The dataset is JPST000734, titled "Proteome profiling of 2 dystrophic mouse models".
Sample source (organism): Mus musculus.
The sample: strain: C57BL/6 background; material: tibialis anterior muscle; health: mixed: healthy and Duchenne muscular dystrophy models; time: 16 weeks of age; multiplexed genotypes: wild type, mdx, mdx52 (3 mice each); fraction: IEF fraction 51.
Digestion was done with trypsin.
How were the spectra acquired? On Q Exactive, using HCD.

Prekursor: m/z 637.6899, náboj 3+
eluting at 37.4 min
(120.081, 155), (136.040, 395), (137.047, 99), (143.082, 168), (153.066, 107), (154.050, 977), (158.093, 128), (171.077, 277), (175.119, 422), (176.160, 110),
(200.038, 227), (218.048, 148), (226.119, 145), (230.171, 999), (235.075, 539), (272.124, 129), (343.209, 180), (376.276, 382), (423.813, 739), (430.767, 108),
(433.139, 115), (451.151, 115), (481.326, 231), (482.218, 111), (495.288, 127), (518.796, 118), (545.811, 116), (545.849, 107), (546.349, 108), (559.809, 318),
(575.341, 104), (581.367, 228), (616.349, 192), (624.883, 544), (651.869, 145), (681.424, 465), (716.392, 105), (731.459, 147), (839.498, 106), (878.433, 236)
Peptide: SM[Oxidation]TDVLSAEDIK[TMT6plex]K[TMT6plex]
Estimated probability: 99%
Next best: none in contention
Modified residues: oxidation on M2, a TMT 6/10/11-plex tag on K12 and a TMT 6/10/11-plex tag on K13
Calculated monoisotopic mass: 1910.0436 Da
Matched intensity: 49%
Cleavages seen: 9 of 12
Taxon: Mus musculus
Neutral mass: 1910.048 Da
Order not shown by the fragments: S1-M2, T3-D4, I11-K12
Assigned peaks: b2-CH4SO at 171.08, intact tag at 230.17, b2 at 235.08, b3-CH4SO at 272.12, y1 at 376.28, y3++ at 423.81, b4-H2O at 433.14, b4 at 451.15, y4++ at 481.33, y5++ at 545.85, y5++ isotope at 546.35, y6++ at 581.37, y7++ at 624.88, y8++ at 681.42